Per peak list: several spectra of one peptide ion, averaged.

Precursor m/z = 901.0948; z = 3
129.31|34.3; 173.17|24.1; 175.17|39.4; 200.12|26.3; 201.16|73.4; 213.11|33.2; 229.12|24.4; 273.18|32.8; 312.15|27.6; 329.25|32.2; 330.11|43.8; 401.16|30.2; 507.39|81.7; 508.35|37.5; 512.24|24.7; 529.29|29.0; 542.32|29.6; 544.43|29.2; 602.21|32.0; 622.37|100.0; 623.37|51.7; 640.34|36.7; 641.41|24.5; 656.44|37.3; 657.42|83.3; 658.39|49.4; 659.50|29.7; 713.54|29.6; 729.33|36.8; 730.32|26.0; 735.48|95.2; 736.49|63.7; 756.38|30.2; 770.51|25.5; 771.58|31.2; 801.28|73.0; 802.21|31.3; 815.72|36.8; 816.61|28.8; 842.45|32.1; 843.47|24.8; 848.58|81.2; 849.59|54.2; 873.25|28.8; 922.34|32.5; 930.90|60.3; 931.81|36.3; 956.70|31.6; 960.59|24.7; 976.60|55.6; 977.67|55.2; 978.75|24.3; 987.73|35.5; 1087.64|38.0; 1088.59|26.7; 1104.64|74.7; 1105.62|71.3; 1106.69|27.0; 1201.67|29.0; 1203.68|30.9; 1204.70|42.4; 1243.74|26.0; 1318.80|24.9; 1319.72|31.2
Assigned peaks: 175.17 [y1] | 507.39 [y4] | 622.37 [y5] | 735.48 [y6] | 848.58 [y7] | 976.60 [y8] | 1104.64 [y9] | 1203.68 [y10] | 1318.80 [y11] | 930.90 [y16(2+)] | 201.16 [b2] | 330.11 [b3] | 401.16 [b4] | 529.29 [b5] | 729.33 [b7] | 842.45 [b8] | 229.12 [y2-NH3] | 312.15 [b3-H2O] | 512.24 [b5-NH3] | 173.17 [a2] | 508.35 [y4 isotope] | 623.37 [y5 isotope] | 849.59 [y7 isotope]
Candidate: AEEAQAELPDSNQDVQQLIDNFAR (prob. 0.98)
Theoretical neutral mass: 2700.2627 Da
Matched intensity: 44%
Bond coverage: 15 of 23
Residues whose order the peaks leave open: A1-E2, A6-E7, P9-Q13, N21-A23

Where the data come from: Origin (species): Zea mays. The fragmentation method was HCD. Expect fragment mass errors of up to 0.5 m/z.